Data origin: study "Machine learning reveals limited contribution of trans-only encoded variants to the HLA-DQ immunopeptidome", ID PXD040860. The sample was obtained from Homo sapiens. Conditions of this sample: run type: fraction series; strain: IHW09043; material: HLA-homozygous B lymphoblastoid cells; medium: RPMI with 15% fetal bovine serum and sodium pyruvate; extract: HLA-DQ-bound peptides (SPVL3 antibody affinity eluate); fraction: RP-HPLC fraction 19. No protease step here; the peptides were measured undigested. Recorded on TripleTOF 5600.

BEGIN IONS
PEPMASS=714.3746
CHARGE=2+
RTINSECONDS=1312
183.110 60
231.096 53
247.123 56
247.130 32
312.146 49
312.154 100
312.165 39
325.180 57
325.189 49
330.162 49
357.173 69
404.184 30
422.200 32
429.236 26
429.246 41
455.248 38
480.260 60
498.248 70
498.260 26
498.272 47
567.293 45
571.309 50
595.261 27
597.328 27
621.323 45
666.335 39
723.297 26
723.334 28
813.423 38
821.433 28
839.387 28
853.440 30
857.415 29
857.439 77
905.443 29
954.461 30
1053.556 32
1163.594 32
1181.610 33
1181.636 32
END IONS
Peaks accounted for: 247.130 is y2 +VE, 571.309 is y5 +PVQ, 813.423 is y8 +GAN, 330.162 is b3 +VTE, 429.236 is b4 +V, 857.439 is b9, 1053.556 is b11 +PV, 1181.610 is b12 +Q, 357.173 is y3-H2O, 183.110 is b2-H2O, 312.154 is b3-H2O, 498.260 is b5-H2O, 597.328 is b6-H2O, 1163.594 is b12-H2O, 325.189 is int(PVQ)
Assignment: VTEVSVGANPVQVE
Posterior probability: 0.90
Elemental formula: C61H102N16O23
Monoisotopic mass: 1426.7304 Da
Precursor mass error: +3.0 ppm
Protein match: SPARC (SPARC, P09486)
Protein positions: 38-51
Protein's organism: Homo sapiens